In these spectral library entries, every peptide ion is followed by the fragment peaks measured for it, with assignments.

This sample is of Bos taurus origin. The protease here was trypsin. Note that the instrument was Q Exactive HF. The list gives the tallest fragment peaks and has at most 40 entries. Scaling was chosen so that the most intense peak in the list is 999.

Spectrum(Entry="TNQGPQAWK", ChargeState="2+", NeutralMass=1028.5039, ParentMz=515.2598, peakList=[(72.081,92),(74.061,123,"a1"),(84.045,50,"imm. Q-17"),(84.081,69,"imm. K-17"),(86.097,241),(101.072,116,"imm. Q"),(102.055,43),(129.066,51),(129.102,118,"y1-18"),(130.087,86,"y1-17"),(143.118,36),(147.113,186,"y1"),(157.060,71),(174.086,36),(185.056,80),(199.070,44,"b2-17"),(202.082,999),(215.138,62),(216.098,157,"b2"),(270.145,42),(275.208,42),(315.168,70,"y5^2+"),(327.130,77,"b3-17"),(333.192,72,"y2"),(357.713,67),(404.227,44,"y3"),(412.217,41),(414.252,39),(440.214,70),(502.333,52),(506.270,39),(506.771,39),(568.305,45),(617.358,39),(629.338,68,"y5"),(686.363,122,"y6"),(714.414,401),(784.429,43),(797.393,49,"y7-17"),(827.495,70)])
Est. probability: 99%

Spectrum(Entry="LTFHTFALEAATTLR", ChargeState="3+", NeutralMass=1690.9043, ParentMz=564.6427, peakList=[(120.081,459,"imm. F"),(129.102,222),(130.087,179),(136.076,351),(147.113,162),(153.261,90),(157.133,214,"internal-AL-28"),(159.092,208),(173.093,158,"internal-AT"),(175.119,411,"y1"),(175.136,82),(185.129,115,"internal-AL"),(199.180,112),(201.122,114),(215.139,158,"b2"),(243.134,114,"internal-LE"),(249.158,109),(263.161,101),(272.170,154,"y5-18^2+"),(288.202,133,"y2"),(303.555,165),(307.684,142,"y6-18^2+"),(378.654,100),(389.252,311,"y3"),(490.298,668,"y4"),(543.322,105,"y5-18"),(546.376,141),(561.334,769,"y5"),(632.368,999,"y6"),(633.380,194),(705.335,151),(717.394,139),(743.404,159,"y7-18"),(761.414,396,"y7"),(762.407,195),(787.478,121),(800.408,190,"b7-18"),(818.412,649,"b7"),(931.499,251,"b8")])
Est. probability: 99%